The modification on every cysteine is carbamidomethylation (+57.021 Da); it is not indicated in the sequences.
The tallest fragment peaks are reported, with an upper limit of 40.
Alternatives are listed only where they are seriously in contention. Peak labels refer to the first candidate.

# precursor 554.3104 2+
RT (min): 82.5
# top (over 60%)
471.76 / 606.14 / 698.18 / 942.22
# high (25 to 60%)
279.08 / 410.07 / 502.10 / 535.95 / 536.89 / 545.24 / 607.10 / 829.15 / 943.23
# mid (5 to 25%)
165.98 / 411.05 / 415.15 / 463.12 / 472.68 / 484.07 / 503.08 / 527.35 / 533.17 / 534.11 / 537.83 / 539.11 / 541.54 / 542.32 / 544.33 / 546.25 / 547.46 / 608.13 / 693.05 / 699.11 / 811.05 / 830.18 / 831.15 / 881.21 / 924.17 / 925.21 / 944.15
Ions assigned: 165.98 = y1 +F | 279.08 = y2 +L | 410.07 = y3 +M | 606.14 = y5 +PV | 693.05 = y6 +S | 881.21 = y8 +TS | 415.15 = b4 | 502.10 = b5 +S | 698.18 = b7 +PV | 829.15 = b8 +M | 942.22 = b9 +L | 484.07 = b5-H2O | 545.24 = p-H2O++ | 411.05 = y3 isotope | 503.08 = b5 isotope | 607.10 = y5 isotope | 699.11 = b7 isotope | 830.18 = b8 isotope | 943.23 = b9 isotope
Call: LITSSPVMLF (prob. 99%)
PTMs: none
Elemental formula: C52H86N10O14S
Theoretical neutral mass: 1106.6046 Da
Precursor error: +1.5 ppm
Intensity explained: 64%
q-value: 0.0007

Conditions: Enzymatic digestion was performed using trypsin. For these spectra the fragmentation method was CID. Fragment m/z values are accurate only to about 0.5.